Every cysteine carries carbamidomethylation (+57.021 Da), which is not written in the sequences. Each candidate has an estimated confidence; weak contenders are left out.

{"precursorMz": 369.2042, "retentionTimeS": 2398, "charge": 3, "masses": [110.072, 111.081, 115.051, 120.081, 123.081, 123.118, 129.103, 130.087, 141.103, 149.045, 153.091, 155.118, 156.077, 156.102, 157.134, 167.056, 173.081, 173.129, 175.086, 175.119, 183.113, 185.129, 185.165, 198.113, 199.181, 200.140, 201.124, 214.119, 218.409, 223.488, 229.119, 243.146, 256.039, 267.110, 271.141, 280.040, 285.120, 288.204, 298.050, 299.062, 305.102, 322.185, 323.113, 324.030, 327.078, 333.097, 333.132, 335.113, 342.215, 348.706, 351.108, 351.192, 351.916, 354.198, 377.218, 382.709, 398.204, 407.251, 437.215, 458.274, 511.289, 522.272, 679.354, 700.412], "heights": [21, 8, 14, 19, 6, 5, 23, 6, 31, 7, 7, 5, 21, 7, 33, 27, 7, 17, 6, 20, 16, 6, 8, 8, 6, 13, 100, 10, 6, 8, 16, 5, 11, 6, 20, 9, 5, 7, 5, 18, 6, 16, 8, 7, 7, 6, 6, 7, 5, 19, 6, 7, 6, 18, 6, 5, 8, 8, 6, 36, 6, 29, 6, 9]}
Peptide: DLIK[GG]SM[Oxidation]LR (0.45) or DLLK[GG]SM[Oxidation]LR (0.45)
I/L variants: identical fragment masses.
Neutral mass: 1104.591 Da
Matched peaks under the best match: 175.119 is y1, 201.124 is a2, 229.119 is b2, 288.204 is y2, 382.709 is y5²⁺, 458.274 is y4-CH4SO, 522.272 is y4, 700.412 is y5-CH4SO

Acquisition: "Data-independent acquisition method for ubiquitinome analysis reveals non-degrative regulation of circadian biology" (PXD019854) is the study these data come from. The sample under study is from Homo sapiens. Conditions of this sample: strain: U2OS; material: cells; treatment: MG132 (proteasome inhibitor); dose: 10 µM; time: 4 h; medium: DMEM with 10% fetal bovine serum; extract: diGly (K-ε-GG) antibody enrichment; fraction: pool P2. Cleavage enzyme: trypsin. Instrument: Q Exactive (fragmentation by HCD).